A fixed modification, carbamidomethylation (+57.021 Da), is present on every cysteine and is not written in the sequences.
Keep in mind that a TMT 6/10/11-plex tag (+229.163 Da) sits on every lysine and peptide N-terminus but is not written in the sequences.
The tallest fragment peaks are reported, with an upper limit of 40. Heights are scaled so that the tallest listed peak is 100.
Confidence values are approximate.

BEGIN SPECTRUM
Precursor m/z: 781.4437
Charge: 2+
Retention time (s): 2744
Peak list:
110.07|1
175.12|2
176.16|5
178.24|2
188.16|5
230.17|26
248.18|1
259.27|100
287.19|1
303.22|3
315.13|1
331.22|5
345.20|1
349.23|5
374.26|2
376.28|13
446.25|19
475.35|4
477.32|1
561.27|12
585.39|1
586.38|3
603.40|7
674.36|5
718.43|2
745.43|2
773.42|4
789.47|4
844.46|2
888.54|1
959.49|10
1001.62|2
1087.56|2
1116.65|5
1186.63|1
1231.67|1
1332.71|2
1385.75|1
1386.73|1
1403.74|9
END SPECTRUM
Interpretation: TN[Deamidated]DLVADQVK
Assignment confidence: 99%
PTMs: deamidation on N2; Formula: C62[13C]8H118N14[15N]2O23; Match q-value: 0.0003; Protein match: Triosephosphate isomerase (tpiA, P27876); Position in protein: 139-148; Species: Bacillus subtilis; Measured neutral mass: 1560.873 Da
Fragment matches: 230.17 whole tag | 303.22 a1 | 315.13 internal ADQ | 331.22 b1 | 376.28 y1 | 446.25 b2 | 475.35 y2 | 561.27 b3 | 585.39 y3-H2O | 586.38 y3-NH3 | 603.40 y3 | 674.36 b4 | 718.43 y4 | 745.43 a5 | 773.42 b5 | 789.47 y5 | 844.46 b6 | 888.54 y6 | 959.49 b7 | 1001.62 y7 | 1087.56 b8 | 1116.65 y8 | 1186.63 b9 | 1231.67 y9

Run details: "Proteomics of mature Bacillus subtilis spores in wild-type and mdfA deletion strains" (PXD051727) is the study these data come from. Organism(s): Bacillus subtilis PY79. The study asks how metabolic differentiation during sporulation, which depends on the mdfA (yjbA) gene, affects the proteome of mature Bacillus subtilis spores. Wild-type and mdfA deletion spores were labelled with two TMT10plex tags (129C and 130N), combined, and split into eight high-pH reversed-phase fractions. The sample: strain: PY79; material: mature spores; extract: high pH reversed-phase peptide fraction; fraction: 1. Protease for the digest: trypsin. Instrument: Orbitrap Fusion.